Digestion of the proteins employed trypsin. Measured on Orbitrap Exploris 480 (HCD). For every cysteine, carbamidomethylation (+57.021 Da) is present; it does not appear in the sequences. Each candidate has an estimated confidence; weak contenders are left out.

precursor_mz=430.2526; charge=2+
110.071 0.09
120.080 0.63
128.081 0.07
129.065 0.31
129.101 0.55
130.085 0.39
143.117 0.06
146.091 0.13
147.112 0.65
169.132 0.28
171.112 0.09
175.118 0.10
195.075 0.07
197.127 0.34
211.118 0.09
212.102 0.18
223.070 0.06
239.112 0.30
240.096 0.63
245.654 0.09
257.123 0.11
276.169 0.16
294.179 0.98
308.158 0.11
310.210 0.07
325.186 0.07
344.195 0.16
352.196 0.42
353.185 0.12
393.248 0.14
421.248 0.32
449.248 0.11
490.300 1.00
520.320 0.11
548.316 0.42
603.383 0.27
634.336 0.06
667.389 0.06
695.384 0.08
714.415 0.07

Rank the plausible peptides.
QQLPVFK (prob. 98%)

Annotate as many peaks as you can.
120.080 (imm. F), 129.101 (y1-H2O), 130.085 (y1-NH3), 147.112 (y1), 169.132 (internal PV-CO), 197.127 (internal PV), 239.112 (b2-H2O), 240.096 (b2-NH3), 245.654 (y4 2+), 257.123 (b2), 276.169 (y2-H2O), 294.179 (y2), 310.210 (internal LPV), 344.195 (internal PVF), 352.196 (b3-H2O), 393.248 (y3), 421.248 (p-H2O 2+), 449.248 (b4-H2O), 490.300 (y4), 548.316 (b5-H2O), 603.383 (y5), 695.384 (b6-H2O), 714.415 (y6-NH3)

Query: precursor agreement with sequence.
Calculated m/z 430.2554 implies an error of -6.6 ppm.